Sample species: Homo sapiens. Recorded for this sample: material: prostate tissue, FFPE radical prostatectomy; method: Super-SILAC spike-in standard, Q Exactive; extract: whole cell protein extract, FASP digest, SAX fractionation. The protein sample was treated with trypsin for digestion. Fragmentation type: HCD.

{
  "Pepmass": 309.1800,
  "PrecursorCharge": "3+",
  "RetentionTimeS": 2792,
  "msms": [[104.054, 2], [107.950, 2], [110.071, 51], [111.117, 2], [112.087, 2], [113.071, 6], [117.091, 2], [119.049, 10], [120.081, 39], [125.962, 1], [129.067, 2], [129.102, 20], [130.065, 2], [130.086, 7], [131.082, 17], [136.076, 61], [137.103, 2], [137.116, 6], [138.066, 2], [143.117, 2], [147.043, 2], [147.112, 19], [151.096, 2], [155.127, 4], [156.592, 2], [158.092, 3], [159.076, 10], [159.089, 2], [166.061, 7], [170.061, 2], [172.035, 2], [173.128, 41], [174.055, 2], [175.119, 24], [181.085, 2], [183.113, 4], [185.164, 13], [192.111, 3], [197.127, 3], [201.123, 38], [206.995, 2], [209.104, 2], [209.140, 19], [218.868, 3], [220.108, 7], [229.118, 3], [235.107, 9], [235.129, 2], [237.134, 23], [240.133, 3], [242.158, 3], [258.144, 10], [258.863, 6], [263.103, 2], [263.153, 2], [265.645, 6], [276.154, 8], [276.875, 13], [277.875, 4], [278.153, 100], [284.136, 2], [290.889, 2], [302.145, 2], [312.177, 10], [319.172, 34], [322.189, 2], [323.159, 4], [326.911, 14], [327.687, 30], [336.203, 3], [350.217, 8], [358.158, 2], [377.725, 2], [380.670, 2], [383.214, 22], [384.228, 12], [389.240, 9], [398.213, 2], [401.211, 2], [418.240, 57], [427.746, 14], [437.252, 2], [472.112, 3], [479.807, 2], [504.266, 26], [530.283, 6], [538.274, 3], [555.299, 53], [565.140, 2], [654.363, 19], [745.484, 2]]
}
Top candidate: ASLVHVGSR [0.99]
Modifications: none
Formula: C39H68N14O12
Explained intensity: 57%
Neutral mass: 924.518 Da
Order not shown by the fragments: G7-S8
Annotation: 175.119 (y1), 319.172 (y3), 418.240 (y4), 555.299 (y5), 278.153 (y5(2+)), 654.363 (y6), 327.687 (y6(2+)), 384.228 (y7(2+)), 427.746 (y8(2+)), 159.076 (b2), 158.092 (y1-NH3), 302.145 (y3-NH3), 401.211 (y4-NH3), 538.274 (y5-NH3), 131.082 (a2), 173.128 (SL-CO internal), 183.113 (SL-H2O internal), 201.123 (SL internal), 209.140 (VH-CO internal), 237.134 (VH internal), 336.203 (VHV internal), 350.217 (LVH internal), 437.252 (SLVH internal), 110.071 (immonium H), 112.087 (immonium R-NH3)